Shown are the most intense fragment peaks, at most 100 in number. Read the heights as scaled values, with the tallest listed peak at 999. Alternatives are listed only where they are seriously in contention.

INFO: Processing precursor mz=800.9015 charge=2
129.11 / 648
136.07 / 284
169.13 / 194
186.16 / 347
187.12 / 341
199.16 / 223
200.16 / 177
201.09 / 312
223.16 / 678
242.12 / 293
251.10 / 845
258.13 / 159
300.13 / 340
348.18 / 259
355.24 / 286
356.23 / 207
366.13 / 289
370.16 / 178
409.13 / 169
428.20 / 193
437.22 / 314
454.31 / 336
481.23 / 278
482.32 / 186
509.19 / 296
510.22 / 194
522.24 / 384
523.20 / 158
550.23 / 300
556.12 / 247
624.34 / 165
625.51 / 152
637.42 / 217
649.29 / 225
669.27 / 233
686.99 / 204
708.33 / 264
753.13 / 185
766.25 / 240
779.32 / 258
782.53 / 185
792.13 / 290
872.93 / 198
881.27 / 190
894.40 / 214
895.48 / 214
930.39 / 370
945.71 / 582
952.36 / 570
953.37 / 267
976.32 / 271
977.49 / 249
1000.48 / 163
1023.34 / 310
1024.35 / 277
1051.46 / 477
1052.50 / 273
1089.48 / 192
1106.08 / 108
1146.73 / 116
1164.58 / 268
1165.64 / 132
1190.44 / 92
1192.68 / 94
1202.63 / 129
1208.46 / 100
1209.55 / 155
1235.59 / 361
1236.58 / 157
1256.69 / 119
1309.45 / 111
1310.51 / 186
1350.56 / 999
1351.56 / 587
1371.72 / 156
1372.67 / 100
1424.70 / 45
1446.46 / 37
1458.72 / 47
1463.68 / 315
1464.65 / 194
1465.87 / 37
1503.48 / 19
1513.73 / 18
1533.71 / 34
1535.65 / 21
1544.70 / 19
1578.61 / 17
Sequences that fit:
* HLDALVADEDLSRF: 99%
Formula: C70H109N19O24
Calculated monoisotopic mass: 1599.7893 Da
Mass error: -0.5 ppm
Share of listed intensity explained: 43%
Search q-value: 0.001
Residues the ladder does not order: S12-F14
Peak labels:
m/z 1350.56: y12
m/z 251.10: b2
m/z 223.16: a2
m/z 1351.56: y12 13C
m/z 952.36: y8
m/z 1051.46: y9
m/z 522.24: y4
m/z 1235.59: y11
m/z 1463.68: y13
m/z 437.22: b4
m/z 550.23: b5
m/z 792.13: prec-H2O++
m/z 366.13: b3
m/z 1052.50: y9 13C
m/z 1164.58: y10
m/z 953.37: y8 13C
m/z 348.18: b3-H2O
m/z 766.25: y6
m/z 649.29: b6
m/z 637.42: y5
m/z 1464.65: y13 13C
m/z 881.27: y7
m/z 409.13: y3
m/z 523.20: y4 13C
m/z 1236.58: y11 13C
m/z 1165.64: y10 13C
m/z 1192.68: b11

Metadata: Digestion was done with trypsin. Mass spectrometer Orbitrap Fusion, fragmentation HCD. Fragment m/z values are accurate only to about 0.5.